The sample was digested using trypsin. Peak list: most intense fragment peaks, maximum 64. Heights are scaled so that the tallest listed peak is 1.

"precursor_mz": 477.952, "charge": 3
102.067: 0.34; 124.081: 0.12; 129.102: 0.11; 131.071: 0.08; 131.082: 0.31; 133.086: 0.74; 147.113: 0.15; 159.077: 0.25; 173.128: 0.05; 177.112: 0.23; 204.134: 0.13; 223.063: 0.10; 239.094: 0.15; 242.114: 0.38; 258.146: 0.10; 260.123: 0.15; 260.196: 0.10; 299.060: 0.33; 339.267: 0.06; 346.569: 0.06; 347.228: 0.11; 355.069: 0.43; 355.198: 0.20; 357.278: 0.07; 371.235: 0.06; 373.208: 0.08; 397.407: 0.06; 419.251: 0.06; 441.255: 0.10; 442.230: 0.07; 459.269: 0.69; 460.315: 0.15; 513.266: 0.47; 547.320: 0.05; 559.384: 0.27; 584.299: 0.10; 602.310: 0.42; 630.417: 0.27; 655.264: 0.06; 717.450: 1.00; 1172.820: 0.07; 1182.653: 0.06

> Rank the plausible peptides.
(cam)-TTLSAAISAVLSLK 90%

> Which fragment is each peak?
147.113 [y1]; 260.196 [y2]; 347.228 [y3]; 460.315 [y4]; 559.384 [y5]; 630.417 [y6]; 717.450 [y7]; 159.077 [b1]; 260.123 [b2]; 373.208 [b3]; 602.310 [b6]; 129.102 [y1-H2O]; 242.114 [b2-H2O]; 355.198 [b3-H2O]; 442.230 [b4-H2O]; 513.266 [b5-H2O]; 584.299 [b6-H2O]; 131.082 [a1]; 258.146 [internal SAV]